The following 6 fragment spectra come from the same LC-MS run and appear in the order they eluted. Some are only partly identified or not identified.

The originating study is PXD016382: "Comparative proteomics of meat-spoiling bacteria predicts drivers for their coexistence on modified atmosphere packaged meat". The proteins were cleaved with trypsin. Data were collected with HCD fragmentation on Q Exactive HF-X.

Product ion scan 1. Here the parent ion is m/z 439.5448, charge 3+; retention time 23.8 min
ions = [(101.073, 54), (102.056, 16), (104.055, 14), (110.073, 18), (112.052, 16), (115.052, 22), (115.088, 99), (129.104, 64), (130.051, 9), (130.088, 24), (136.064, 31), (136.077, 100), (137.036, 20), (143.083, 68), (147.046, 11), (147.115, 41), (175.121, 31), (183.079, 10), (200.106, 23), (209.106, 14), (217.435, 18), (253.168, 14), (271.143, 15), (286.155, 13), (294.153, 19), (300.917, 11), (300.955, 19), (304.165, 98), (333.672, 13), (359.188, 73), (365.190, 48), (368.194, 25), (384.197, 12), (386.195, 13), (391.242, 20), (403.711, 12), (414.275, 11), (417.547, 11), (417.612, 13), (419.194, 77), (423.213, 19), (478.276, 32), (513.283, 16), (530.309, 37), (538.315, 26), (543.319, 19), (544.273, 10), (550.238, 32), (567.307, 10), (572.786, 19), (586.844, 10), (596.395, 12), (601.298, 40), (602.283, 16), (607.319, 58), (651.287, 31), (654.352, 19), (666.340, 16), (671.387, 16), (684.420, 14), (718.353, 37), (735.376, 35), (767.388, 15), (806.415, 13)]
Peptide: LRNEH(+15.99)TMDER
Match confidence: 75%
Also possible: LRNEHTM(+15.99)DER (20%)
Same sequence; the site is what is uncertain.
Assignments for the leading candidate: 175.121 -> y(1), 304.165 -> y(2), 419.194 -> y(3), 550.238 -> y(4), 651.287 -> y(5), 513.283 -> b(4), 666.340 -> b(5), 333.672 -> b(5)^2, 767.388 -> b(6), 384.197 -> b(6)^2, 286.155 -> y(2)-H2O, 253.168 -> b(2)-NH3, 102.056 -> Imm-E, 104.055 -> Imm-M, 110.073 -> Imm-H
Likely co-fragmented peptide: AAQELAM(+15.99)K (2+, m/z 439.23): 143.083 -> b(2), 147.115 -> y(1), 271.143 -> b(3), 294.153 -> y(2), 365.190 -> y(3), 478.276 -> y(4), 607.319 -> y(5), 735.376 -> y(6), 806.415 -> y(7)

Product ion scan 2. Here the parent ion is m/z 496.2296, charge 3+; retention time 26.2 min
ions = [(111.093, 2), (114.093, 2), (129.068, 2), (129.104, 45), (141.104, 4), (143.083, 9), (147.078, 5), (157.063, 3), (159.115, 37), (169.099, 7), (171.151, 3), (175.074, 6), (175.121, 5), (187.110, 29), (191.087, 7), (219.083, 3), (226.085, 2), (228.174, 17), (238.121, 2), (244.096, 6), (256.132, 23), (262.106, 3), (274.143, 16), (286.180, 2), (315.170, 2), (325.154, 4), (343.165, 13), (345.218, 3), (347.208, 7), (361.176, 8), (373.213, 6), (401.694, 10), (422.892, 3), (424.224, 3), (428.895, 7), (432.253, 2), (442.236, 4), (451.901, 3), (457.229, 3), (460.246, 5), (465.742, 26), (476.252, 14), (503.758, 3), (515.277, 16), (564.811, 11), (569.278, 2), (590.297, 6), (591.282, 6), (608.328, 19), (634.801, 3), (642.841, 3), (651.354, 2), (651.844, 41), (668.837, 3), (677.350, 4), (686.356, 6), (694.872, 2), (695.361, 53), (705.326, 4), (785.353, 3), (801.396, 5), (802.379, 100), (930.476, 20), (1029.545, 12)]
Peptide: SMMMSM(+15.99)GQKPSQK
Match confidence: 90%
Assignments: 460.246 -> y(8)^2, 503.758 -> y(9)^2, 569.278 -> y(10)^2, 634.801 -> y(11)^2, 219.083 -> b(2), 129.104 -> y(1)-H2O, 442.236 -> y(4)-NH3, 191.087 -> a(2)
Likely co-fragmented peptide: VSSSVVKPNNEATR (3+, m/z 496.61): 175.121 -> y(1), 187.110 -> b(2), 274.143 -> b(3), 347.208 -> y(3), 361.176 -> b(4), 476.252 -> y(4), 590.297 -> y(5), 801.396 -> y(7)

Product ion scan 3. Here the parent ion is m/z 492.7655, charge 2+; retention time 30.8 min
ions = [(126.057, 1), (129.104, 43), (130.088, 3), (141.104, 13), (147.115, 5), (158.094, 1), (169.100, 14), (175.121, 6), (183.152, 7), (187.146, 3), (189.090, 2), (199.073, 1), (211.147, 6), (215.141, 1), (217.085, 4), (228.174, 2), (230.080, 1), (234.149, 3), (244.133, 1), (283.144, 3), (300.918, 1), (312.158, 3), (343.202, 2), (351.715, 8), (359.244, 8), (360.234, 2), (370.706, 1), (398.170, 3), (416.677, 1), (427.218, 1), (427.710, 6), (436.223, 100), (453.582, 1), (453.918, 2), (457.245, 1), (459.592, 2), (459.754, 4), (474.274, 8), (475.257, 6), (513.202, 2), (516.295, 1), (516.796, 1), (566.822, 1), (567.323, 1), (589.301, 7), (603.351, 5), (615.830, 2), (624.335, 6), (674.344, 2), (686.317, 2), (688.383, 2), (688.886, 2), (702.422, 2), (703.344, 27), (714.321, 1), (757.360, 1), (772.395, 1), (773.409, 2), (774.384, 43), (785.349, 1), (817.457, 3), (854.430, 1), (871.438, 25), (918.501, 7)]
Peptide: IPANDDAIR
Match confidence: 99%
Assignments: 175.121 -> y(1), 359.244 -> y(3), 474.274 -> y(4), 589.301 -> y(5), 703.344 -> y(6), 774.384 -> y(7), 871.438 -> y(8), 436.223 -> y(8)^2, 211.147 -> b(2), 158.094 -> y(1)-NH3, 457.245 -> y(4)-NH3, 686.317 -> y(6)-NH3, 757.360 -> y(7)-NH3, 427.218 -> y(8)-H2O^2, 427.710 -> y(8)-NH3^2, 183.152 -> a(2), 141.104 -> internal PA-CO, 169.100 -> internal PA, 230.080 -> internal ND, 283.144 -> internal PAN, 398.170 -> internal PAND, 513.202 -> internal PANDD
Likely co-fragmented peptide: VKDTITDVKDNVK (3+, m/z 492.28): 147.115 -> y(1), 228.174 -> b(2), 343.202 -> b(3), 475.257 -> y(4), 603.351 -> y(5), 702.422 -> y(6), 773.409 -> b(7), 817.457 -> y(7), 918.501 -> y(8)

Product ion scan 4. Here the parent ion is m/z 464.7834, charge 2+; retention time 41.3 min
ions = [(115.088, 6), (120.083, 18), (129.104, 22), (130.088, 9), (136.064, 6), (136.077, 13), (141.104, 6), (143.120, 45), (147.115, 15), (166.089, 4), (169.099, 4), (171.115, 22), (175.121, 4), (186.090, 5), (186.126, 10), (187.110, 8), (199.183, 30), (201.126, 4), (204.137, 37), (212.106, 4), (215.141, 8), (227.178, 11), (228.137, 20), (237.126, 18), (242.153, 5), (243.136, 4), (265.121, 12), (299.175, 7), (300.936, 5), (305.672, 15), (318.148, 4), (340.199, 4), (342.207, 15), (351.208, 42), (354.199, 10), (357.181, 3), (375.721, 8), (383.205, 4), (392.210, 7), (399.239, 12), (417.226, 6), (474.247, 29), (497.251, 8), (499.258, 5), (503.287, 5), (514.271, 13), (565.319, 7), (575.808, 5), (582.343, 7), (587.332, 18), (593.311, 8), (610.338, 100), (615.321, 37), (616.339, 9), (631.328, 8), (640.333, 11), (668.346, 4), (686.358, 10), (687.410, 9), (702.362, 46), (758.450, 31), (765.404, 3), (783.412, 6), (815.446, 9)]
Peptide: AVAALNELK
Match confidence: 75%
Assignments: 147.115 -> y(1), 503.287 -> y(4), 687.410 -> y(6), 758.450 -> y(7), 171.115 -> b(2), 242.153 -> b(3), 129.104 -> y(1)-H2O, 130.088 -> y(1)-NH3, 143.120 -> a(2)
Likely co-fragmented peptide: LERPNPATYFGK (3+, m/z 464.92): 204.137 -> y(2), 243.136 -> b(2), 351.208 -> y(3), 399.239 -> b(3), 514.271 -> y(4), 610.338 -> b(5), 615.321 -> y(5), 686.358 -> y(6), 783.412 -> y(7)

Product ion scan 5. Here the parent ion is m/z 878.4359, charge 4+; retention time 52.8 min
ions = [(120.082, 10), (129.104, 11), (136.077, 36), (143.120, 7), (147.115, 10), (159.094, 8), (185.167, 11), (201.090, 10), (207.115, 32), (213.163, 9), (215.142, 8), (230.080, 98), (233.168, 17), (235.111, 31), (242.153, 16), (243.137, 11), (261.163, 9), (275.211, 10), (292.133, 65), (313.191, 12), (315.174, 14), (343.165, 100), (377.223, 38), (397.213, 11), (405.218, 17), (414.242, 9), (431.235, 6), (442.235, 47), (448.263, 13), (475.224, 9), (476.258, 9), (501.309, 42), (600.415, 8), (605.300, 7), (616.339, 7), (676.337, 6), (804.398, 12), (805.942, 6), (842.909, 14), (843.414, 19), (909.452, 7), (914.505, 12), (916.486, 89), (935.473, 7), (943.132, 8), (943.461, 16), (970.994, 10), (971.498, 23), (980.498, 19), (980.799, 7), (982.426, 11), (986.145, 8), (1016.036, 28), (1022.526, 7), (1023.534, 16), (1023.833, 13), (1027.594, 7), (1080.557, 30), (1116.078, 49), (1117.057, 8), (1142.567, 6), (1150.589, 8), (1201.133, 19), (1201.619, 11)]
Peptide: DNLVIETWQQDEVAGKPGAINHISMDTTNADK
Match confidence: 90%
Assignments: 147.115 -> y(1), 982.426 -> y(9), 842.909 -> y(16)^2, 935.473 -> y(18)^2, 970.994 -> y(19)^2, 1142.567 -> y(22)^2, 909.452 -> y(25)^3, 943.132 -> y(26)^3, 986.145 -> y(27)^3, 1023.833 -> y(28)^3, 230.080 -> b(2), 343.165 -> b(3), 442.235 -> b(4), 971.498 -> b(8), 129.104 -> y(1)-H2O, 315.174 -> a(3), 414.242 -> a(4), 242.153 -> internal GAI, 159.094 -> Imm-W, 843.414 -> y(16)^2 iso1, 943.461 -> y(26)^3 iso1
Likely co-fragmented peptide: YAGLAEAQPEFTTTQLANLDPEKK (3+, m/z 879.13): 235.111 -> b(2), 275.211 -> y(2), 292.133 -> b(3), 405.218 -> b(4), 476.258 -> b(5), 501.309 -> y(4), 605.300 -> b(6), 616.339 -> y(5), 676.337 -> b(7), 804.398 -> b(8), 914.505 -> y(8), 1027.594 -> y(9)

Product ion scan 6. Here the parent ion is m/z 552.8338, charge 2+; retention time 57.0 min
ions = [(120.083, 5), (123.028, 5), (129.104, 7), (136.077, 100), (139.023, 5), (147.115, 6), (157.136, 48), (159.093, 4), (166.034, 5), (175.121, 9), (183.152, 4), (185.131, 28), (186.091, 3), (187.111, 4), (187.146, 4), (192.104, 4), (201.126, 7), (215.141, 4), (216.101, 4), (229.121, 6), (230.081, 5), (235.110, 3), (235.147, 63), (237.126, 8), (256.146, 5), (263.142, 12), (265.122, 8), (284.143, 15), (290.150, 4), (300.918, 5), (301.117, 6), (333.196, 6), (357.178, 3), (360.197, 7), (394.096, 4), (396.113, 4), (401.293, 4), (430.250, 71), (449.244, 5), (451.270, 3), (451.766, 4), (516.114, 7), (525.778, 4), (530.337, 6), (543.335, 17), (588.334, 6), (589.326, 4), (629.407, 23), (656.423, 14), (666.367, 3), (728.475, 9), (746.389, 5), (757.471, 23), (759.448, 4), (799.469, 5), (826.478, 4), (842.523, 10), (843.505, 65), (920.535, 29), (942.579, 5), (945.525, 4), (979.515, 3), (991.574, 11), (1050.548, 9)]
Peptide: LAYTILPWK
Match confidence: 99%
Assignments: 147.115 -> y(1), 333.196 -> y(2), 430.250 -> y(3), 543.335 -> y(4), 656.423 -> y(5), 757.471 -> y(6), 920.535 -> y(7), 991.574 -> y(8), 185.131 -> b(2), 449.244 -> b(4), 129.104 -> y(1)-H2O, 451.766 -> y(7)-H2O^2, 157.136 -> a(2), 187.146 -> internal TI-CO, 215.141 -> internal TI, 235.110 -> internal AY, 237.126 -> internal YT-CO, 256.146 -> internal PW-CO, 265.122 -> internal YT, 284.143 -> internal PW, 136.077 -> Imm-Y, 159.093 -> Imm-W
Likely co-fragmented peptide: YVNVVELLR (2+, m/z 552.83): 175.121 -> y(1), 263.142 -> b(2), 401.293 -> y(3), 530.337 -> y(4), 629.407 -> y(5), 728.475 -> y(6), 842.523 -> y(7)